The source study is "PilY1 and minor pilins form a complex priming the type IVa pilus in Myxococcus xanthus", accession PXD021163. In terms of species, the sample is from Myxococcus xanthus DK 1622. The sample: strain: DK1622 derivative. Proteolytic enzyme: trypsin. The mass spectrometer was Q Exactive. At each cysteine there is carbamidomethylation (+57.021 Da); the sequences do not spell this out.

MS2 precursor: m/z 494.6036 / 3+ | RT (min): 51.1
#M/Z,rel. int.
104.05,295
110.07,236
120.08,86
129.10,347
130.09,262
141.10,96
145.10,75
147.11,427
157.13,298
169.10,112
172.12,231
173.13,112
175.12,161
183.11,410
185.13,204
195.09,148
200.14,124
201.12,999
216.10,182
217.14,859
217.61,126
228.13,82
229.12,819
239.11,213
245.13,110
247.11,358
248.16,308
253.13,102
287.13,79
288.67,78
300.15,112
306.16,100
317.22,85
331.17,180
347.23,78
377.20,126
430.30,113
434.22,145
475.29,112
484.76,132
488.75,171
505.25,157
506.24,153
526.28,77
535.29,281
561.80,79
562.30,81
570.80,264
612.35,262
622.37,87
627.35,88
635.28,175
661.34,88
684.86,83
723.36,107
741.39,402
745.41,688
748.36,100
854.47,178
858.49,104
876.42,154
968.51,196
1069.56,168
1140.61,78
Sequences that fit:
- LDLATNIEHQVTK, probability 0.99
PTMs: none
Formula: C64H108N18O22
Theoretical neutral mass: 1480.7886 Da
Matched intensity: 52%
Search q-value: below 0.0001
Species: Myxococcus xanthus
Observed mass: 1480.789 Da
Assigned peaks:
| m/z | ion |
|---|---|
| 110.07 | immonium H |
| 129.10 | y1-H2O |
| 130.09 | y1-NH3 |
| 147.11 | y1 |
| 157.13 | int(LA-CO) |
| 185.13 | int(LA) |
| 200.14 | int(NI-CO) |
| 201.12 | a2 |
| 216.10 | int(TN) |
| 228.13 | int(NI) |
| 229.12 | b2 |
| 248.16 | y2 |
| 287.13 | int(ATN) |
| 300.15 | int(DLA) |
| 347.23 | y3 |
| 475.29 | y4 |
| 484.76 | y8++ |
| 526.28 | y9-H2O++ |
| 535.29 | y9++ |
| 561.80 | y10-H2O++ |
| 570.80 | y10++ |
| 612.35 | y5 |
| 627.35 | y11++ |
| 684.86 | y12++ |
| 741.39 | y6 |
| 854.47 | y7 |
| 968.51 | y8 |
| 1069.56 | y9 |
| 1140.61 | y10 |
Likely co-fragmented peptide: MIAEDLGIK, charge 2, m/z 495.27; its peaks: b2 245.13, y3 317.22, y4 430.30, y7 745.41, y8 858.49